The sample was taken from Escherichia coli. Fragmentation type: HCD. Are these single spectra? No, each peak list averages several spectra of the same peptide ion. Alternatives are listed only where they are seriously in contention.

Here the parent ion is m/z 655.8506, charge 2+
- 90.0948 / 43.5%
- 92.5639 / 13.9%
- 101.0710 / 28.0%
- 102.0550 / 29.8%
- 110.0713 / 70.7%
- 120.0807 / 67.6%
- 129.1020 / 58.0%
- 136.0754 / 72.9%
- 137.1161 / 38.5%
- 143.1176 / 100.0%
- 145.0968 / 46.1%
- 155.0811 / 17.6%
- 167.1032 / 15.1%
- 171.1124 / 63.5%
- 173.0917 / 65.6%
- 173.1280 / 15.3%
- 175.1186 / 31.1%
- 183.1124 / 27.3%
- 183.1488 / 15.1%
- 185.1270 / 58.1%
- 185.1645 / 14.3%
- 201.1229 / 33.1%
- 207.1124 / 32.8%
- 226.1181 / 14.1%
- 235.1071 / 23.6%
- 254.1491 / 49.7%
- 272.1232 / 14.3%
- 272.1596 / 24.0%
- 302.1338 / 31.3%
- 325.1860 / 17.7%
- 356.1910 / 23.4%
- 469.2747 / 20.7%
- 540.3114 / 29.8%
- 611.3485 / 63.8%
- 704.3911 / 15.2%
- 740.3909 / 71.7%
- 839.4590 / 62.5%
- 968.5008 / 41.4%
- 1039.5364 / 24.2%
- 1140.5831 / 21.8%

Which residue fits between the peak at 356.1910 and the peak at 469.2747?
Between the peaks lies a gap of 113.0837, matching leucine or isoleucine (L/I), for which the residue mass is 113.0841.

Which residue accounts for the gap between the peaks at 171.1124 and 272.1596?
Observed 101.0472, residue mass 101.0477, matched to threonine (T).

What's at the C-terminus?
Arginine, written R.

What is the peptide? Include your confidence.
AVTAEVEAALGNR[+10.0083] - firm, 99%

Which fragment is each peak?
185.13 y1, 356.19 y3, 469.27 y4, 540.31 y5, 611.35 y6, 740.39 y7, 839.46 y8, 968.50 y9, 1039.54 y10, 1140.58 y11, 171.11 b2, 272.16 b3, 254.15 b3-H2O, 325.19 b4-H2O, 143.12 a2, 145.10 internal TA-CO, 155.08 internal TA-H2O, 173.09 internal TA, 173.13 internal VT-CO, 183.11 internal VT-H2O, 201.12 internal VT, 272.12 internal EAA, 302.13 internal TAE, 102.06 Imm-E